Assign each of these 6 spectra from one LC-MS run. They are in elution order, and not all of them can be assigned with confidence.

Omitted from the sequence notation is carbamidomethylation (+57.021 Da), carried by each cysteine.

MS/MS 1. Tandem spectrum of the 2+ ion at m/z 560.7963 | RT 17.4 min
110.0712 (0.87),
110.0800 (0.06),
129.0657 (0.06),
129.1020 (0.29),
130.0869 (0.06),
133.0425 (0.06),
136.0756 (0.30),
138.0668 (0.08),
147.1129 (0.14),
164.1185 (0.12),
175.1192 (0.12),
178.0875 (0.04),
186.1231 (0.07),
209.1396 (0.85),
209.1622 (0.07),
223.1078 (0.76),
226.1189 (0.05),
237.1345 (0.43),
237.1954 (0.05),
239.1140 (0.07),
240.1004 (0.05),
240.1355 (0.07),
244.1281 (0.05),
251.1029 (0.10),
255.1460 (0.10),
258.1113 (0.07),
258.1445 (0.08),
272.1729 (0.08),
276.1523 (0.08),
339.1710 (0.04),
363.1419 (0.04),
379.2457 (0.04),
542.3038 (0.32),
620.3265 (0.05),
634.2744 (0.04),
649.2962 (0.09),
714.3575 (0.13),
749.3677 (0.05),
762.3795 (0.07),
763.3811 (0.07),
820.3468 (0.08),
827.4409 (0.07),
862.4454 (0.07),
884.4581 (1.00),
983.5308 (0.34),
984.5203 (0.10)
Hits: {"HVGLGDAAQPR": "99%"}
Precursor error: -0.4 ppm
Residues the ladder does not order: G5-D6, A7-Q9
Annotation:
110.0712 (0.87) immonium H,
110.0800 (0.06) unassigned,
129.0657 (0.06) unassigned,
129.1020 (0.29) unassigned,
130.0869 (0.06) unassigned,
133.0425 (0.06) unassigned,
136.0756 (0.30) unassigned,
138.0668 (0.08) unassigned,
147.1129 (0.14) unassigned,
164.1185 (0.12) unassigned,
175.1192 (0.12) y1,
178.0875 (0.04) unassigned,
186.1231 (0.07) unassigned,
209.1396 (0.85) a2,
209.1622 (0.07) unassigned,
223.1078 (0.76) unassigned,
226.1189 (0.05) int(QP),
237.1345 (0.43) b2,
237.1954 (0.05) unassigned,
239.1140 (0.07) unassigned,
240.1004 (0.05) unassigned,
240.1355 (0.07) unassigned,
244.1281 (0.05) unassigned,
251.1029 (0.10) unassigned,
255.1460 (0.10) y2-NH3,
258.1113 (0.07) int(DAA),
258.1445 (0.08) unassigned,
272.1729 (0.08) y2,
276.1523 (0.08) unassigned,
339.1710 (0.04) unassigned,
363.1419 (0.04) unassigned,
379.2457 (0.04) unassigned,
542.3038 (0.32) y5,
620.3265 (0.05) unassigned,
634.2744 (0.04) unassigned,
649.2962 (0.09) unassigned,
714.3575 (0.13) y7,
749.3677 (0.05) unassigned,
762.3795 (0.07) unassigned,
763.3811 (0.07) unassigned,
820.3468 (0.08) unassigned,
827.4409 (0.07) y8,
862.4454 (0.07) unassigned,
884.4581 (1.00) y9,
983.5308 (0.34) y10,
984.5203 (0.10) unassigned

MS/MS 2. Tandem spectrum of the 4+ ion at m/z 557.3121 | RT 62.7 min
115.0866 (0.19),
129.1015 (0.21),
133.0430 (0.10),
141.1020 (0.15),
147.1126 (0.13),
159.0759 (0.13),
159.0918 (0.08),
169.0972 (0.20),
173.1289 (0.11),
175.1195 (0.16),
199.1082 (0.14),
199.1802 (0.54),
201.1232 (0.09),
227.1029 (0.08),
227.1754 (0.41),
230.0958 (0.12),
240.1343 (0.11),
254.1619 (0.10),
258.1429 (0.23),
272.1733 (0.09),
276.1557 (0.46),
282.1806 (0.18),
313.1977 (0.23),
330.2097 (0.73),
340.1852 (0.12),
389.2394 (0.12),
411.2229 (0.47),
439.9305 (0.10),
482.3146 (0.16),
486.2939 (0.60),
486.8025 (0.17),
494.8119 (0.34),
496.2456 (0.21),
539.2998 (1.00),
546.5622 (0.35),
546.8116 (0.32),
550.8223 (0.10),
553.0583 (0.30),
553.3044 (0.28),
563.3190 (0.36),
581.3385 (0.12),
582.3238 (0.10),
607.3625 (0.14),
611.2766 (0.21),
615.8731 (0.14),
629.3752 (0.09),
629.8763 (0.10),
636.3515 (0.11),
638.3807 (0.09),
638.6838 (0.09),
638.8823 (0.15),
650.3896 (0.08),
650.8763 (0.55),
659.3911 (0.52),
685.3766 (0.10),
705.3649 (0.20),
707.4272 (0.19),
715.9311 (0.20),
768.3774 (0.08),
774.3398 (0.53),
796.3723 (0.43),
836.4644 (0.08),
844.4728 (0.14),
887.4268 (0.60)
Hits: {"[Carbamyl]-LRPEPCISLEPRPRPLPR": "80%", "none of these": "20%"}
Annotation:
115.0866 (0.19) unassigned,
129.1015 (0.21) a1,
133.0430 (0.10) immonium C(cam),
141.1020 (0.15) unassigned,
147.1126 (0.13) unassigned,
159.0759 (0.13) unassigned,
159.0918 (0.08) unassigned,
169.0972 (0.20) unassigned,
173.1289 (0.11) int(IS-CO),
175.1195 (0.16) y1,
199.1082 (0.14) int(PE-CO),
199.1802 (0.54) unassigned,
201.1232 (0.09) int(IS),
227.1029 (0.08) int(PE),
227.1754 (0.41) unassigned,
230.0958 (0.12) unassigned,
240.1343 (0.11) unassigned,
254.1619 (0.10) y2-H2O,
258.1429 (0.23) unassigned,
272.1733 (0.09) y2,
276.1557 (0.46) unassigned,
282.1806 (0.18) unassigned,
313.1977 (0.23) b2,
330.2097 (0.73) y8+++,
340.1852 (0.12) int(LEP),
389.2394 (0.12) unassigned,
411.2229 (0.47) unassigned,
439.9305 (0.10) y11+++,
482.3146 (0.16) y4,
486.2939 (0.60) y8-NH3++,
486.8025 (0.17) unassigned,
494.8119 (0.34) y8++,
496.2456 (0.21) unassigned,
539.2998 (1.00) b4,
546.5622 (0.35) unassigned,
546.8116 (0.32) unassigned,
550.8223 (0.10) y9-NH3++,
553.0583 (0.30) parent-NH3++++,
553.3044 (0.28) parent-NH3++++ iso1,
563.3190 (0.36) y14+++,
581.3385 (0.12) unassigned,
582.3238 (0.10) b14+++,
607.3625 (0.14) y10-NH3++,
611.2766 (0.21) unassigned,
615.8731 (0.14) y10++,
629.3752 (0.09) unassigned,
629.8763 (0.10) unassigned,
636.3515 (0.11) b5,
638.3807 (0.09) unassigned,
638.6838 (0.09) y16+++,
638.8823 (0.15) unassigned,
650.3896 (0.08) y11-H2O++,
650.8763 (0.55) y11-NH3++,
659.3911 (0.52) y11++,
685.3766 (0.10) unassigned,
705.3649 (0.20) unassigned,
707.4272 (0.19) y12-NH3++,
715.9311 (0.20) y12++,
768.3774 (0.08) a6,
774.3398 (0.53) unassigned,
796.3723 (0.43) b6,
836.4644 (0.08) unassigned,
844.4728 (0.14) y14++,
887.4268 (0.60) unassigned

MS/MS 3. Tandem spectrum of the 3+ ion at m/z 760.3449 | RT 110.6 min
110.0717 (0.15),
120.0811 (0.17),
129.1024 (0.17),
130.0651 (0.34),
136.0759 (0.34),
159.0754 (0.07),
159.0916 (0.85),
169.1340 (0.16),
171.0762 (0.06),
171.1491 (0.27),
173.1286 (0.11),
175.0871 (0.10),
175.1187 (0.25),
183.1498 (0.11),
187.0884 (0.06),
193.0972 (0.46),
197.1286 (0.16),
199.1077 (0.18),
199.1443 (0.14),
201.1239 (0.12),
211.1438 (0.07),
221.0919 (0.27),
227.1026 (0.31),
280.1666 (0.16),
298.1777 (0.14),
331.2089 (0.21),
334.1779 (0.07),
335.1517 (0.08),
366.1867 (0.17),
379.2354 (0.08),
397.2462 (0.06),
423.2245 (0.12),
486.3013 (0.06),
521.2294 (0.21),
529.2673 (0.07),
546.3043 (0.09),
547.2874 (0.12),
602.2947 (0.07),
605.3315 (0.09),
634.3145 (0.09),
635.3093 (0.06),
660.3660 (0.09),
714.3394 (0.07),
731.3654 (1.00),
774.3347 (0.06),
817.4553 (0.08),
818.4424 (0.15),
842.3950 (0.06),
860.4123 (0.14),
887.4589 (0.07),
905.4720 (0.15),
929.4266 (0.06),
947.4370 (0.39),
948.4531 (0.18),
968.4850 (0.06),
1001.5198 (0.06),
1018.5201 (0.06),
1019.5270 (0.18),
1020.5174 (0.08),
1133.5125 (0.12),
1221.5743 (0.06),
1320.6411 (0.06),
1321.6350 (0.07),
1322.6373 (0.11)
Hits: {"VVESQSGSWGEWSEPLWCR": "99%"}
Precursor error: +0.7 ppm
Residues the ladder does not order: E3-E11
Annotation:
110.0717 (0.15) unassigned,
120.0811 (0.17) unassigned,
129.1024 (0.17) unassigned,
130.0651 (0.34) unassigned,
136.0759 (0.34) unassigned,
159.0754 (0.07) unassigned,
159.0916 (0.85) immonium W,
169.1340 (0.16) unassigned,
171.0762 (0.06) unassigned,
171.1491 (0.27) a2,
173.1286 (0.11) unassigned,
175.0871 (0.10) unassigned,
175.1187 (0.25) y1,
183.1498 (0.11) unassigned,
187.0884 (0.06) unassigned,
193.0972 (0.46) unassigned,
197.1286 (0.16) unassigned,
199.1077 (0.18) unassigned,
199.1443 (0.14) b2,
201.1239 (0.12) unassigned,
211.1438 (0.07) unassigned,
221.0919 (0.27) unassigned,
227.1026 (0.31) unassigned,
280.1666 (0.16) unassigned,
298.1777 (0.14) unassigned,
331.2089 (0.21) unassigned,
334.1779 (0.07) unassigned,
335.1517 (0.08) y2,
366.1867 (0.17) y5++,
379.2354 (0.08) unassigned,
397.2462 (0.06) unassigned,
423.2245 (0.12) unassigned,
486.3013 (0.06) unassigned,
521.2294 (0.21) y3,
529.2673 (0.07) unassigned,
546.3043 (0.09) unassigned,
547.2874 (0.12) unassigned,
602.2947 (0.07) unassigned,
605.3315 (0.09) unassigned,
634.3145 (0.09) y4,
635.3093 (0.06) unassigned,
660.3660 (0.09) unassigned,
714.3394 (0.07) y5-NH3,
731.3654 (1.00) y5,
774.3347 (0.06) unassigned,
817.4553 (0.08) unassigned,
818.4424 (0.15) unassigned,
842.3950 (0.06) y6-H2O,
860.4123 (0.14) y6,
887.4589 (0.07) unassigned,
905.4720 (0.15) unassigned,
929.4266 (0.06) y7-H2O,
947.4370 (0.39) y7,
948.4531 (0.18) unassigned,
968.4850 (0.06) unassigned,
1001.5198 (0.06) unassigned,
1018.5201 (0.06) unassigned,
1019.5270 (0.18) unassigned,
1020.5174 (0.08) unassigned,
1133.5125 (0.12) y8,
1221.5743 (0.06) unassigned,
1320.6411 (0.06) unassigned,
1321.6350 (0.07) unassigned,
1322.6373 (0.11) unassigned

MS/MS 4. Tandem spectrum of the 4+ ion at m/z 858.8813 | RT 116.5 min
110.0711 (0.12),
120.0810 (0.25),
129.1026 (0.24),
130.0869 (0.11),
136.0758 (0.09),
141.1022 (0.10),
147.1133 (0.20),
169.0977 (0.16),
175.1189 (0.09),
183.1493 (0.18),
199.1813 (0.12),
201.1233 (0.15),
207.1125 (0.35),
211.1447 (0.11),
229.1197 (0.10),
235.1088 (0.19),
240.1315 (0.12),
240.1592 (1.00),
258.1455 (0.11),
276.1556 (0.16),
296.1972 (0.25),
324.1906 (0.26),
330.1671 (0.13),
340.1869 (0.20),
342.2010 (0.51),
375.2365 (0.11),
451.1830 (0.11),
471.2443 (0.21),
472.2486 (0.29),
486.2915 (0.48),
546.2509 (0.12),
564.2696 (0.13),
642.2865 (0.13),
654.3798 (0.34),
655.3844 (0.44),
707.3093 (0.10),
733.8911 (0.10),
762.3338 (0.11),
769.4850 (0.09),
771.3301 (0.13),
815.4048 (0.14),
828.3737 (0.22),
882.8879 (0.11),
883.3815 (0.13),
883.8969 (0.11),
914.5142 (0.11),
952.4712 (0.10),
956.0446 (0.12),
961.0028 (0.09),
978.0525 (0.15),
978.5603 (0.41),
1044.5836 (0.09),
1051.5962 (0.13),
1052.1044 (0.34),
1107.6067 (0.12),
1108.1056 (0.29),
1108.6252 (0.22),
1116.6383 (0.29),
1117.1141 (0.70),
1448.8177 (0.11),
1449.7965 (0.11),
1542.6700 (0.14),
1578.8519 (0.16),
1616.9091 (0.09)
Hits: {"SFTDLLLDDGQDN[Deamidated]NTQIEEDTDHNYYISR": "35%", "SFTDLLLDDGQDNN[Deamidated]TQIEEDTDHNYYISR": "30%", "SFTDLLLDDGQ[Deamidated]DNNTQIEEDTDHNYYISR": "10%", "SFTDLLLDDGQDNNTQ[Deamidated]IEEDTDHNYYISR": "10%", "none of these": "15%"}
Annotation under the best match:
110.0711 (0.12) immonium H,
120.0810 (0.25) immonium F,
129.1026 (0.24) unassigned,
130.0869 (0.11) unassigned,
136.0758 (0.09) immonium Y,
141.1022 (0.10) unassigned,
147.1133 (0.20) unassigned,
169.0977 (0.16) unassigned,
175.1189 (0.09) y1,
183.1493 (0.18) unassigned,
199.1813 (0.12) unassigned,
201.1233 (0.15) unassigned,
207.1125 (0.35) a2,
211.1447 (0.11) unassigned,
229.1197 (0.10) unassigned,
235.1088 (0.19) b2,
240.1315 (0.12) unassigned,
240.1592 (1.00) unassigned,
258.1455 (0.11) unassigned,
276.1556 (0.16) unassigned,
296.1972 (0.25) unassigned,
324.1906 (0.26) unassigned,
330.1671 (0.13) unassigned,
340.1869 (0.20) unassigned,
342.2010 (0.51) unassigned,
375.2365 (0.11) y3,
451.1830 (0.11) b4,
471.2443 (0.21) unassigned,
472.2486 (0.29) unassigned,
486.2915 (0.48) unassigned,
546.2509 (0.12) b5-H2O,
564.2696 (0.13) b5,
642.2865 (0.13) y10++,
654.3798 (0.34) unassigned,
655.3844 (0.44) unassigned,
707.3093 (0.10) unassigned,
733.8911 (0.10) unassigned,
762.3338 (0.11) y12-H2O++,
769.4850 (0.09) unassigned,
771.3301 (0.13) y12++,
815.4048 (0.14) y6,
828.3737 (0.22) unassigned,
882.8879 (0.11) y14-H2O++,
883.3815 (0.13) y14-NH3++,
883.8969 (0.11) unassigned,
914.5142 (0.11) unassigned,
952.4712 (0.10) y7,
956.0446 (0.12) unassigned,
961.0028 (0.09) unassigned,
978.0525 (0.15) unassigned,
978.5603 (0.41) unassigned,
1044.5836 (0.09) unassigned,
1051.5962 (0.13) unassigned,
1052.1044 (0.34) unassigned,
1107.6067 (0.12) unassigned,
1108.1056 (0.29) unassigned,
1108.6252 (0.22) unassigned,
1116.6383 (0.29) unassigned,
1117.1141 (0.70) unassigned,
1448.8177 (0.11) unassigned,
1449.7965 (0.11) unassigned,
1542.6700 (0.14) unassigned,
1578.8519 (0.16) unassigned,
1616.9091 (0.09) unassigned

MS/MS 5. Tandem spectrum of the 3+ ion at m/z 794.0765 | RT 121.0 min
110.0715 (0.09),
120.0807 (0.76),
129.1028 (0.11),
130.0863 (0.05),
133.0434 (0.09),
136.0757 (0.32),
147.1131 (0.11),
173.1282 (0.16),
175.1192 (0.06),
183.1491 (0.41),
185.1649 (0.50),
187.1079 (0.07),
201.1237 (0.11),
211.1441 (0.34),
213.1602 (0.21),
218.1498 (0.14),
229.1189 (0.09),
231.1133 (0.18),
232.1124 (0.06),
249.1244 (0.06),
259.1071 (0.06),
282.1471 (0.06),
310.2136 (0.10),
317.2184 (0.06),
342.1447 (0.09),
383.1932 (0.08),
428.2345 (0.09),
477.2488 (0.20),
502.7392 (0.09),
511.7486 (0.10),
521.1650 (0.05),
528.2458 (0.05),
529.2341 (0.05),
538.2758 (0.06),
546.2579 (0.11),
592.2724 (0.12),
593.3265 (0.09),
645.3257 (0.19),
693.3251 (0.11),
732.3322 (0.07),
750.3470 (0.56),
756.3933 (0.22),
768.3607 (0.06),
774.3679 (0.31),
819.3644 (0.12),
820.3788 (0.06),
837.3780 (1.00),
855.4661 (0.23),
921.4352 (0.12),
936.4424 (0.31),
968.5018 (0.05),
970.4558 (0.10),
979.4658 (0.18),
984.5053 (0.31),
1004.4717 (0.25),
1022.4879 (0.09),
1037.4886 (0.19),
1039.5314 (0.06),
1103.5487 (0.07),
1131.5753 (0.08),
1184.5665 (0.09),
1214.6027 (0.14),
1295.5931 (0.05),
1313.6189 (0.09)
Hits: {"LVPLPPSTYVEFTVSGTDCVAK": "99%"}
Precursor error: +1.9 ppm
Residues the ladder does not order: L1-V2, P5-V10
Annotation:
110.0715 (0.09) unassigned,
120.0807 (0.76) immonium F,
129.1028 (0.11) y1-H2O,
130.0863 (0.05) y1-NH3,
133.0434 (0.09) immonium C(cam),
136.0757 (0.32) immonium Y,
147.1131 (0.11) y1,
173.1282 (0.16) unassigned,
175.1192 (0.06) unassigned,
183.1491 (0.41) int(PL-CO),
185.1649 (0.50) a2,
187.1079 (0.07) int(VS),
201.1237 (0.11) y2-NH3,
211.1441 (0.34) int(PL),
213.1602 (0.21) b2,
218.1498 (0.14) y2,
229.1189 (0.09) int(VE),
231.1133 (0.18) int(FT-H2O),
232.1124 (0.06) unassigned,
249.1244 (0.06) int(FT),
259.1071 (0.06) unassigned,
282.1471 (0.06) int(PPS),
310.2136 (0.10) b3,
317.2184 (0.06) y3,
342.1447 (0.09) unassigned,
383.1932 (0.08) int(PPST),
428.2345 (0.09) unassigned,
477.2488 (0.20) y4,
502.7392 (0.09) unassigned,
511.7486 (0.10) unassigned,
521.1650 (0.05) unassigned,
528.2458 (0.05) unassigned,
529.2341 (0.05) unassigned,
538.2758 (0.06) unassigned,
546.2579 (0.11) int(PPSTY),
592.2724 (0.12) y5,
593.3265 (0.09) int(PLPPST),
645.3257 (0.19) int(PPSTYV),
693.3251 (0.11) y6,
732.3322 (0.07) y7-H2O,
750.3470 (0.56) y7,
756.3933 (0.22) unassigned,
768.3607 (0.06) unassigned,
774.3679 (0.31) unassigned,
819.3644 (0.12) y8-H2O,
820.3788 (0.06) unassigned,
837.3780 (1.00) y8,
855.4661 (0.23) unassigned,
921.4352 (0.12) unassigned,
936.4424 (0.31) y9,
968.5018 (0.05) unassigned,
970.4558 (0.10) y18-H2O++,
979.4658 (0.18) y18++,
984.5053 (0.31) unassigned,
1004.4717 (0.25) unassigned,
1022.4879 (0.09) unassigned,
1037.4886 (0.19) y10,
1039.5314 (0.06) unassigned,
1103.5487 (0.07) unassigned,
1131.5753 (0.08) unassigned,
1184.5665 (0.09) y11,
1214.6027 (0.14) unassigned,
1295.5931 (0.05) y12-H2O,
1313.6189 (0.09) y12

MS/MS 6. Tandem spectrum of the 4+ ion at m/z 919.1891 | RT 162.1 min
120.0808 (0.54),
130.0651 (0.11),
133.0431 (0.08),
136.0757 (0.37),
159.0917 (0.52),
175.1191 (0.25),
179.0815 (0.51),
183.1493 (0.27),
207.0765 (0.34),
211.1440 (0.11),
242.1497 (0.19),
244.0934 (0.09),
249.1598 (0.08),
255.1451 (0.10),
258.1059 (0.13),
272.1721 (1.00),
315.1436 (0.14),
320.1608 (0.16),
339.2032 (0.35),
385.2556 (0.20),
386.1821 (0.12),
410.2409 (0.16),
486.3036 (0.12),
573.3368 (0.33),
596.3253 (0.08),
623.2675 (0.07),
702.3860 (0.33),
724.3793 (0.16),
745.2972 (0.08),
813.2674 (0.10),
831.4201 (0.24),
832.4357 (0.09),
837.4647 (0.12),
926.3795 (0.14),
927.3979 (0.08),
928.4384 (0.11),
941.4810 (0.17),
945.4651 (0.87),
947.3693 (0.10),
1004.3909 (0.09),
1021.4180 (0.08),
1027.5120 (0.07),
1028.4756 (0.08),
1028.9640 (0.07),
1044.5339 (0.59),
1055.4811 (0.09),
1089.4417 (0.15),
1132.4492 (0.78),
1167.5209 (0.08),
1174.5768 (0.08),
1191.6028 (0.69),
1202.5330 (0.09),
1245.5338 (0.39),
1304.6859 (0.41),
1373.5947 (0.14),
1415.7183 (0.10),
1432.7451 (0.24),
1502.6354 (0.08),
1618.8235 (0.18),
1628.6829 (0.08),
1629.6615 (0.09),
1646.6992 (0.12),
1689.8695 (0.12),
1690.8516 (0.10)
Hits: {"[Carbamyl]-YLCGAHSDGQLQEGSPIQAWQLFVNEESTIPR": "80%", "none of these": "20%"}
Annotation:
120.0808 (0.54) immonium F,
130.0651 (0.11) unassigned,
133.0431 (0.08) immonium C(cam),
136.0757 (0.37) immonium Y,
159.0917 (0.52) immonium W,
175.1191 (0.25) y1,
179.0815 (0.51) a1,
183.1493 (0.27) int(PI-CO),
207.0765 (0.34) b1,
211.1440 (0.11) int(PI),
242.1497 (0.19) int(QL),
244.0934 (0.09) int(NE),
249.1598 (0.08) unassigned,
255.1451 (0.10) y2-NH3,
258.1059 (0.13) unassigned,
272.1721 (1.00) y2,
315.1436 (0.14) int(WQ),
320.1608 (0.16) b2,
339.2032 (0.35) int(PIQ),
385.2556 (0.20) y3,
386.1821 (0.12) int(QAW),
410.2409 (0.16) int(PIQA),
486.3036 (0.12) y4,
573.3368 (0.33) y5,
596.3253 (0.08) unassigned,
623.2675 (0.07) b11++,
702.3860 (0.33) y6,
724.3793 (0.16) int(PIQAWQ),
745.2972 (0.08) unassigned,
813.2674 (0.10) unassigned,
831.4201 (0.24) y7,
832.4357 (0.09) unassigned,
837.4647 (0.12) unassigned,
926.3795 (0.14) unassigned,
927.3979 (0.08) unassigned,
928.4384 (0.11) y8-NH3,
941.4810 (0.17) unassigned,
945.4651 (0.87) y8,
947.3693 (0.10) b8,
1004.3909 (0.09) b9,
1021.4180 (0.08) unassigned,
1027.5120 (0.07) y9-NH3,
1028.4756 (0.08) unassigned,
1028.9640 (0.07) unassigned,
1044.5339 (0.59) y9,
1055.4811 (0.09) unassigned,
1089.4417 (0.15) unassigned,
1132.4492 (0.78) b10,
1167.5209 (0.08) unassigned,
1174.5768 (0.08) y10-NH3,
1191.6028 (0.69) y10,
1202.5330 (0.09) unassigned,
1245.5338 (0.39) b11,
1304.6859 (0.41) y11,
1373.5947 (0.14) b12,
1415.7183 (0.10) y12-NH3,
1432.7451 (0.24) y12,
1502.6354 (0.08) b13,
1618.8235 (0.18) y13,
1628.6829 (0.08) b15-H2O,
1629.6615 (0.09) b15-NH3,
1646.6992 (0.12) b15,
1689.8695 (0.12) y14,
1690.8516 (0.10) unassigned

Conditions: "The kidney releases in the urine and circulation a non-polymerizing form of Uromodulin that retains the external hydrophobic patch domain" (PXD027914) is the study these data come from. Source organism: Homo sapiens. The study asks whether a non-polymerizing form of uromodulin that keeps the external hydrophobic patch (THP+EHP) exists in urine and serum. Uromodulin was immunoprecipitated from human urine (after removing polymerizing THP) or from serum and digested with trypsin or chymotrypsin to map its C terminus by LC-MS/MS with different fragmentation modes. Recorded for this sample: material: urine; method: Orbitrap Exploris 480, FAIMS 3 compensation voltages, 180 min gradient. Digestion was done with trypsin. For these spectra the fragmentation method was HCD.